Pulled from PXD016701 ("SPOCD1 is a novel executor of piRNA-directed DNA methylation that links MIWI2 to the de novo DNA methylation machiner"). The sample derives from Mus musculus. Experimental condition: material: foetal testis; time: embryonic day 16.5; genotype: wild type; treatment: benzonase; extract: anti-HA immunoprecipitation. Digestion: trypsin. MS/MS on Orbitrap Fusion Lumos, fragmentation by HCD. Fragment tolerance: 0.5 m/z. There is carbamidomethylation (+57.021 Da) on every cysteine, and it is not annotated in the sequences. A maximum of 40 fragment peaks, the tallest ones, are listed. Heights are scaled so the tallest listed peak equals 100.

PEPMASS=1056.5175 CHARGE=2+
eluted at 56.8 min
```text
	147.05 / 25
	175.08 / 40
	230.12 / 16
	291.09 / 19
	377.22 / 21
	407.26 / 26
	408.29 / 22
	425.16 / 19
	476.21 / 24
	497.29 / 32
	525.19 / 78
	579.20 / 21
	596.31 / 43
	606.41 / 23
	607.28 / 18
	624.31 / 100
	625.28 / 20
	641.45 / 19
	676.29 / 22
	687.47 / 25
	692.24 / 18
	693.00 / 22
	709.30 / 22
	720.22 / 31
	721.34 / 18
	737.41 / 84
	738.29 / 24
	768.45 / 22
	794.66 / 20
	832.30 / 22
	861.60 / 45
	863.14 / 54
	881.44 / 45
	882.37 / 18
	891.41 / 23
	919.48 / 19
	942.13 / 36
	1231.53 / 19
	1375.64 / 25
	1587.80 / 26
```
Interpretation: TQTGHVLGSPQSSGVAEVSDR, probability 0.99
PTMs: none
Calculated monoisotopic mass: 2111.0243 Da
Precursor mass error: -1.8 ppm
Cleavages seen: 13 of 20
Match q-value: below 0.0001
Precursor neutral mass: 2111.020 Da
Identified fragments: y1 = 175.08; b2 = 230.12; y3 = 377.22; y4 = 476.21; a5 = 497.29; b5 = 525.19; a6 = 596.31; b6-H2O = 606.41; b6 = 624.31; b6 13C = 625.28; y6 = 676.29; a7 = 709.30; b7 = 737.41; b7 13C = 738.29; y16++ = 794.66; y8 = 832.30; y17++ = 863.14; b9 = 881.44; b9 13C = 882.37; y18++ = 891.41; y9 = 919.48; y19++ = 942.13; y12 = 1231.53; y14 = 1375.64; y16 = 1587.80